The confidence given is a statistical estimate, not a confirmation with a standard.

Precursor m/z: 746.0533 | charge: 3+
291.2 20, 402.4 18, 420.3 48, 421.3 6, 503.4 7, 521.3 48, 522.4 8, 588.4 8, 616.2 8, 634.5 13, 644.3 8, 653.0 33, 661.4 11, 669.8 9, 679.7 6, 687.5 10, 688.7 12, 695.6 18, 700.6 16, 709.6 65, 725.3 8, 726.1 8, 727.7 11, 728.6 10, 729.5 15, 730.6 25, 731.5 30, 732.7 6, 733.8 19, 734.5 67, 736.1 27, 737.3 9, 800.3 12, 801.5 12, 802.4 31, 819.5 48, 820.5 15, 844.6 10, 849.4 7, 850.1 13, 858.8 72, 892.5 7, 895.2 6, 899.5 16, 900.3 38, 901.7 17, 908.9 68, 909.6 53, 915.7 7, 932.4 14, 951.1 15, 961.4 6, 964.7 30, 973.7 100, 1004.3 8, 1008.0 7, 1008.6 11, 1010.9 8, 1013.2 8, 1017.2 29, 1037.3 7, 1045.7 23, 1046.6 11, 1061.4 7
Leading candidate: VLGKDTDGLFEEIANLTESGK
Certainty: 0.99
Modified residues: none; Elemental formula: C97H158N24O36; Calculated mass: 2235.1271 Da; Mass error: +4.9 ppm; Intensity explained: 58%; Backbone bonds with an ion: 12 of 20; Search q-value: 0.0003; Stretches of unproven order: V1-D7, F10-E11, A14-N15
Identified fragments: y3 = 291.2 | y4 = 420.3 | y4 isotope = 421.3 | y5-18 = 503.4 | y5 = 521.3 | b11(2+) = 588.4 | y6 = 634.5 | b12(2+) = 653.0 | b13(2+) = 709.6 | y13(2+) = 726.1 | b7 = 729.5 | b14-18(2+) = 736.1 | y8-18 = 801.5 | b15(2+) = 802.4 | y8 = 819.5 | y8 isotope = 820.5 | b16-18(2+) = 849.4 | b16(2+) = 858.8 | b9 = 899.5 | b17(2+) = 908.9 | y9 = 932.4 | b18-18(2+) = 964.7 | b18(2+) = 973.7 | b19-18(2+) = 1008.0 | b19(2+) = 1017.2 | b20(2+) = 1045.7

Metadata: The study's record names Bathymodiolus thermophilus and Bathymodiolus azoricus. The sample: material: gill tissue. Peptides were produced with trypsin as the protease. MS2 resolution: low (0.5 m/z tolerance).